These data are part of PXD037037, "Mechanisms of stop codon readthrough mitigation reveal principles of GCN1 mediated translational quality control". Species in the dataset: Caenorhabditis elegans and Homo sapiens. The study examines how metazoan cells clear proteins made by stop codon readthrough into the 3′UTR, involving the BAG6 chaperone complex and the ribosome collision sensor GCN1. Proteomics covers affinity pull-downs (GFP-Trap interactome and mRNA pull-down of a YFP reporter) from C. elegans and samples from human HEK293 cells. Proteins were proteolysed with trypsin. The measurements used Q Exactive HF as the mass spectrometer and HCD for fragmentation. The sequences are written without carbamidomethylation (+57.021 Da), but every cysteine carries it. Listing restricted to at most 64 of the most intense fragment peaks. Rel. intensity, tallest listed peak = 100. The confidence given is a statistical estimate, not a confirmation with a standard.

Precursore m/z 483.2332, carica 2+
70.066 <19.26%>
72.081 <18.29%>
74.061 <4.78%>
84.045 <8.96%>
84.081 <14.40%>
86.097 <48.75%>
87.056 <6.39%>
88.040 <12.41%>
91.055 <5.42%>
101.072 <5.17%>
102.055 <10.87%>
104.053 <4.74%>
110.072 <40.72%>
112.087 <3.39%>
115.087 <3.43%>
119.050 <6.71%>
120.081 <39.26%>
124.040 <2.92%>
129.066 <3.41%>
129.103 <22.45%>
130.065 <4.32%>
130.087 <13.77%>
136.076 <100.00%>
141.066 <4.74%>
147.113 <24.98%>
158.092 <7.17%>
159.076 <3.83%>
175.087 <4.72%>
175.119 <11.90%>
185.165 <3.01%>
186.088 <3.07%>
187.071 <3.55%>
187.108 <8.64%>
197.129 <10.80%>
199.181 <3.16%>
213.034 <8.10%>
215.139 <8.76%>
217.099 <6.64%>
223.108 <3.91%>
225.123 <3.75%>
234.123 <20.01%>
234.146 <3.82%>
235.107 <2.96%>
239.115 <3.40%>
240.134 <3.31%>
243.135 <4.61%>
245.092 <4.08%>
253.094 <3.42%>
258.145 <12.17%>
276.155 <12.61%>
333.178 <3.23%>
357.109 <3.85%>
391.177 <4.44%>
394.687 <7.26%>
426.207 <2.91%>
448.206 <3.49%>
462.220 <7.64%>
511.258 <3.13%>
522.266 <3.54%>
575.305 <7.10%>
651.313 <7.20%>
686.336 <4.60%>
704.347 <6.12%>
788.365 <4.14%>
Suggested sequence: NFELADEK
Match confidence: secure
Mods: none | Elemental formula: C42H64N10O16 | Theoretical neutral mass: 964.4502 Da | Precursor error: +1.7 ppm | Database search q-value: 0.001 | Measured neutral mass: 964.452 Da | Residues the ladder does not order: none
Marked peaks:
- immonium L/I, 86.10
- immonium F, 120.08
- y_1, 147.11
- y_1-H2O, 129.10
- a_2, 234.12
- immonium K-NH3, 84.08
- y_1-NH3, 130.09
- y_2, 276.16
- immonium D, 88.04
- y_2-H2O, 258.15
- immonium E, 102.06
- immonium E-H2O, 84.05
- y_4, 462.22
- y_5, 575.31
- a_1, 87.06
- y_6, 704.35
- y_6-H2O, 686.34
- y_3, 391.18
- b_2-NH3, 245.09
- y_7 2+, 426.21